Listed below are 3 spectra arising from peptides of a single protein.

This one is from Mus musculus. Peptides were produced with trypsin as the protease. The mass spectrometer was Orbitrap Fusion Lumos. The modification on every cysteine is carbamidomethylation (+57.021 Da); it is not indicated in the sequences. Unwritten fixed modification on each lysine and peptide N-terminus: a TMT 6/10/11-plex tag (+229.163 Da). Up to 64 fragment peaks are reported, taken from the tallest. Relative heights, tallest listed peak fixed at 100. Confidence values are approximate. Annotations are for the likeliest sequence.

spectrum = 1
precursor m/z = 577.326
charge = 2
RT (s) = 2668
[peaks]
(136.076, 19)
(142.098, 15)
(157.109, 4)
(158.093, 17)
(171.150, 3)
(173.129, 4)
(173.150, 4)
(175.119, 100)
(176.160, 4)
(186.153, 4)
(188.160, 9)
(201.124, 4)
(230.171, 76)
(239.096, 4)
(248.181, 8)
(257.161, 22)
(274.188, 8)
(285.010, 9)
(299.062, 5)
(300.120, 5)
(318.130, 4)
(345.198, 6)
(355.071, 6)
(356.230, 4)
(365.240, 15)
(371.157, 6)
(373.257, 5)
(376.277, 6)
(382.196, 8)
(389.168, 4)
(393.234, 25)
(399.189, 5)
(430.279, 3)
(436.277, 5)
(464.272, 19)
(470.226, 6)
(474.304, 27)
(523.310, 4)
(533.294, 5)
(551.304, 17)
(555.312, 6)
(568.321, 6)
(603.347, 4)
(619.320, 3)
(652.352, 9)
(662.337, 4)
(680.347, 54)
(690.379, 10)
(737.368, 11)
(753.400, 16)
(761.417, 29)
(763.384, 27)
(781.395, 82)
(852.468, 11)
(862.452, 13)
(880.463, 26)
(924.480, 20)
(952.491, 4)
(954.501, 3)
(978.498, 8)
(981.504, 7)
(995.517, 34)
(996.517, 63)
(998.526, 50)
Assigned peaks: y1 = 175.119 | y2 = 274.188 | y3 = 373.257 | y4 = 474.304 | y5 = 603.347 | y6 = 690.379 | y7 = 761.417 | b1 = 393.234 | b2 = 464.272 | b3 = 551.304 | b4 = 680.347 | b5 = 781.395 | b6 = 880.463 | y1-H2O = 157.109 | y1-NH3 = 158.093 | y2-NH3 = 257.161 | y3-NH3 = 356.230 | b3-H2O = 533.294 | b4-H2O = 662.337 | b5-H2O = 763.384 | b6-H2O = 862.452 | a1 = 365.240 | a2 = 436.277 | a3 = 523.310 | a4 = 652.352 | a5 = 753.400 | a6 = 852.468 | precursor-H2O²⁺ = 568.321 | internal-TV-CO = 173.129 | internal-TV = 201.124 | internal-SET-H2O = 300.120 | internal-SET = 318.130 | internal-ASET = 389.168 | imm. Y = 136.076 | cleaved tag = 230.171
Sequence: YASETVVR (confidence 99%)

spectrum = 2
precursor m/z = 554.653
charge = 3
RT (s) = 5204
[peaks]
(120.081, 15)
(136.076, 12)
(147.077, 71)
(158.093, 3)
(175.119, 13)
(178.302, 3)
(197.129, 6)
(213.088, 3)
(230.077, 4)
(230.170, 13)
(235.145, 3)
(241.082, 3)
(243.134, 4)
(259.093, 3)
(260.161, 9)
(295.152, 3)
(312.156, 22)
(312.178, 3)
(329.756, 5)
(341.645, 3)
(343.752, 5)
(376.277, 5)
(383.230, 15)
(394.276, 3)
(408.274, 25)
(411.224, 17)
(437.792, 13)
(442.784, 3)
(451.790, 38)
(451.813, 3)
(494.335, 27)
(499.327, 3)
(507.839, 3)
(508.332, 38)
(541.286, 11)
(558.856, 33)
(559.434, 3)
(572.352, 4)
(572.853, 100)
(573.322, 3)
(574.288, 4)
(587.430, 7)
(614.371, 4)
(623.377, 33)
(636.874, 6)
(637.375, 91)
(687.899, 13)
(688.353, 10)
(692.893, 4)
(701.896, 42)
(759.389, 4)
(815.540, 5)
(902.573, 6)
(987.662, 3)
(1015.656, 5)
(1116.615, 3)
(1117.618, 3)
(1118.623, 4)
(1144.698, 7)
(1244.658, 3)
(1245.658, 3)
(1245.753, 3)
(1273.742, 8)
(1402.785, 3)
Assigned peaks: y1 = 147.077 | y2 = 260.161 | b1 = 587.430 | b2²⁺ = 343.752 | b3 = 815.540 | b3²⁺ = 408.274 | b4 = 902.573 | b4²⁺ = 451.790 | b5 = 1015.656 | b5²⁺ = 508.332 | b6 = 1144.698 | b6²⁺ = 572.853 | b7 = 1273.742 | b7²⁺ = 637.375 | b8 = 1402.785 | b8²⁺ = 701.896 | y2-NH3 = 243.134 | b4-H2O²⁺ = 442.784 | b5-H2O²⁺ = 499.327 | b8-H2O²⁺ = 692.893 | a1 = 559.434 | a5 = 987.662 | a7 = 1245.753 | internal-EE-H2O = 241.082 | internal-EE = 259.093 | cleaved tag = 230.170
Sequence: KVESLEEEIQ (confidence 99%)

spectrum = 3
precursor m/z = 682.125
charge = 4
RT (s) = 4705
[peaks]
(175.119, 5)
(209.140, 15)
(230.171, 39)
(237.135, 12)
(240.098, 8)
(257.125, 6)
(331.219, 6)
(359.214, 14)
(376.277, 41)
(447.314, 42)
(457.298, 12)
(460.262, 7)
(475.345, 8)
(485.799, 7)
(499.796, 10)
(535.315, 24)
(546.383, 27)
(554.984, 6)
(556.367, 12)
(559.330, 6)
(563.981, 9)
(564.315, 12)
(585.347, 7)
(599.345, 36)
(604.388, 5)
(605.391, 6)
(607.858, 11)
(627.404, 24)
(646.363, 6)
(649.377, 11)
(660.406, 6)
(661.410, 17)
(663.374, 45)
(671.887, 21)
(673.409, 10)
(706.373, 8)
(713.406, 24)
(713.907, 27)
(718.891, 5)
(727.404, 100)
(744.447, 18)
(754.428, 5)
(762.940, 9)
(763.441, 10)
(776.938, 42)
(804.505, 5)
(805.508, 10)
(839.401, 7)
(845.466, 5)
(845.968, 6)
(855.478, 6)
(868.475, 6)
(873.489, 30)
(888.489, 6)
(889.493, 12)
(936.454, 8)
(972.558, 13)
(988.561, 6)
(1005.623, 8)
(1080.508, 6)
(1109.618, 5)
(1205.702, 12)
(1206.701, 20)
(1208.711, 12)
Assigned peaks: y1 = 376.277 | y2 = 447.314 | y3 = 546.383 | y4 = 661.410 | b1 = 359.214 | b6²⁺ = 499.796 | b7²⁺ = 535.315 | b8²⁺ = 599.345 | b9²⁺ = 663.374 | b10²⁺ = 727.404 | b11²⁺ = 776.938 | b12²⁺ = 845.466 | b12³⁺ = 563.981 | y5-CH4SO = 744.447 | y6-CH4SO = 873.489 | y7-CH4SO = 972.558 | y8-CH4SO = 1109.618 | b5-NH3 = 868.475 | b10-NH3²⁺ = 718.891 | a1 = 331.219 | internal-VH-CO = 209.140 | internal-VH = 237.135 | internal-QQ = 257.125 | cleaved tag = 230.171 | b12³⁺ 13C = 564.315 | b12²⁺ 13C = 845.968
Sequence: ELREQLAQQQVHVEM(+15.99)DVAK (confidence 99%)

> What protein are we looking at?
Glial fibrillary acidic protein (Gfap, P03995).

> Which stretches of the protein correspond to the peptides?
YASETVVR (13-20), KVESLEEEIQ (186-195), ELREQLAQQQVHVEMDVAK (207-225).

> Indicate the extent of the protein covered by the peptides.
A total of 37 of 430 residues (9%).